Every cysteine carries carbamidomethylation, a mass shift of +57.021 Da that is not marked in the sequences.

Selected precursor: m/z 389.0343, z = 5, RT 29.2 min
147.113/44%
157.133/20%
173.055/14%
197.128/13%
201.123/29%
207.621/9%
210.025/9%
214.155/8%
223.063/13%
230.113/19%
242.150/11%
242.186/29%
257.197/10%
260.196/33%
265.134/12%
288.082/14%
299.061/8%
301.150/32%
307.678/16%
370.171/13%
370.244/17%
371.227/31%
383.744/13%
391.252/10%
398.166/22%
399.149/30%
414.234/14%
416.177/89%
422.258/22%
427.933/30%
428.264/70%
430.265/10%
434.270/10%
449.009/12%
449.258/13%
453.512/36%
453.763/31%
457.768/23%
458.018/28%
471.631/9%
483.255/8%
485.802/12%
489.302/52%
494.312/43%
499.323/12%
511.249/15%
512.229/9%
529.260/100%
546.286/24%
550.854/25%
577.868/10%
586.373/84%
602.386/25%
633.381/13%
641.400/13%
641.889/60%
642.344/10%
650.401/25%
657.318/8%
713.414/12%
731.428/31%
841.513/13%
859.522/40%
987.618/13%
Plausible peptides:
- LKGDDLQAIKKELTQIK (99%)
PTMs: none | Elemental formula: C86H153N23O27 | Explained intensity: 66% | Protein match: Heterogeneous nuclear ribonucleoproteins C1/C2 (HNRNPC, P07910) | Location: 188-204 | Species: Homo sapiens | Measured neutral mass: 1940.135 Da
Labelled peaks:
147.113/44% [y_1]
157.133/20% [?]
173.055/14% [internal-GD]
197.128/13% [?]
201.123/29% [?]
207.621/9% [b_4^2]
210.025/9% [?]
214.155/8% [internal-LQ-28]
223.063/13% [?]
230.113/19% [internal-TQ]
242.150/11% [internal-LQ]
242.186/29% [b_2]
257.197/10% [internal-KK]
260.196/33% [y_2]
265.134/12% [b_5^2]
288.082/14% [internal-GDD]
299.061/8% [?]
301.150/32% [internal-KGD]
307.678/16% [?]
370.171/13% [?]
370.244/17% [y_3-18]
371.227/31% [y_3-17]
383.744/13% [?]
391.252/10% [y_10^3]
398.166/22% [?]
399.149/30% [?]
414.234/14% [b_4]
416.177/89% [internal-KGDD]
422.258/22% [?]
427.933/30% [?]
428.264/70% [?]
430.265/10% [y_7^2]
434.270/10% [?]
449.009/12% [?]
449.258/13% [?]
453.512/36% [?]
453.763/31% [?]
457.768/23% [?]
458.018/28% [?]
471.631/9% [y_12^3]
483.255/8% [?]
485.802/12% [y_8-17^2]
489.302/52% [y_4]
494.312/43% [y_8^2]
499.323/12% [internal-IKKE]
511.249/15% [b_5-18]
512.229/9% [b_5-17]
529.260/100% [b_5]
546.286/24% [?]
550.854/25% [y_9^2]
577.868/10% [?]
586.373/84% [y_10^2]
602.386/25% [y_5]
633.381/13% [?]
641.400/13% [y_11-18^2]
641.889/60% [y_11-17^2]
642.344/10% [b_6]
650.401/25% [y_11^2]
657.318/8% [?]
713.414/12% [y_6-18]
731.428/31% [y_6]
841.513/13% [y_7-18]
859.522/40% [y_7]
987.618/13% [y_8]

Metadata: Taxonomy: Homo sapiens. Recorded for this sample: strain: HEK293T; material: cells. Enzyme used for proteolysis: trypsin. Tandem mass spectra were obtained by HCD.